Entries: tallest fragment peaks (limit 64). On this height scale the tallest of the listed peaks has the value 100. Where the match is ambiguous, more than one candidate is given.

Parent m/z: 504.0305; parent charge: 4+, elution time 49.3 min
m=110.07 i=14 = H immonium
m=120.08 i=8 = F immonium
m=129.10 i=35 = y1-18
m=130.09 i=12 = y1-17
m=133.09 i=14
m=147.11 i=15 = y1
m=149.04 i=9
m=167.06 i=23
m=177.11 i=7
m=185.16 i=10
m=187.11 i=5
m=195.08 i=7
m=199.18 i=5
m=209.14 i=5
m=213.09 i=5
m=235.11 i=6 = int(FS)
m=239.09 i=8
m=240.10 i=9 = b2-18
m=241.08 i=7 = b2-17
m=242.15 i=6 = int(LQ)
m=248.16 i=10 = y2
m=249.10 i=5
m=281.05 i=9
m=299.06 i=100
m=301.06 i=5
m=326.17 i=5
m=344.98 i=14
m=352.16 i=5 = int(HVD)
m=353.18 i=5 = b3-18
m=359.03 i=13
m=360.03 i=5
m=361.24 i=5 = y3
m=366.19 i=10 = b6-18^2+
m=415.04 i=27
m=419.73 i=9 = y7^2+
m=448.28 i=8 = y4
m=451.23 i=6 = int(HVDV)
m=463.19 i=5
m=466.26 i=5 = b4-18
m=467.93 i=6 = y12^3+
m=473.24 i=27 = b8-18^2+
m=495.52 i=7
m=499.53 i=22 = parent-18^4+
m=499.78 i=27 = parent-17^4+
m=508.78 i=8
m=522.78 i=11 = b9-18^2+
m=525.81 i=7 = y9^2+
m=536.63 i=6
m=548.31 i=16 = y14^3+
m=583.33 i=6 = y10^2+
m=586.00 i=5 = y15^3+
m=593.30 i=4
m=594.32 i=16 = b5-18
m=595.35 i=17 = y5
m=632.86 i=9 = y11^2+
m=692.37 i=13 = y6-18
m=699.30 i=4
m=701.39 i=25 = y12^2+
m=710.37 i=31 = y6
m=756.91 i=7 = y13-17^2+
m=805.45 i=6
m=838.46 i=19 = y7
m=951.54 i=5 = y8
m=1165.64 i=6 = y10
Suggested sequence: QEILQHVDVIKN(deam)FSLTK (confidence 99%)
Modified residues: deamidation on N12; Precursor error: -0.7 ppm; Matched intensity: 58%; Cleavages seen: 14 of 16; From protein: Alpha-N-acetylneuraminate alpha-2,8-sialyltransferase ST8SIA3 (ST8SIA3, O43173); Position in protein: 102-118; Measured neutral mass: 2012.093 Da; Residues whose order the peaks leave open: Q1-E2, L4-Q5

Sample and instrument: Species: Homo sapiens. Peptides were generated by digestion with trypsin. Acquired with HCD fragmentation.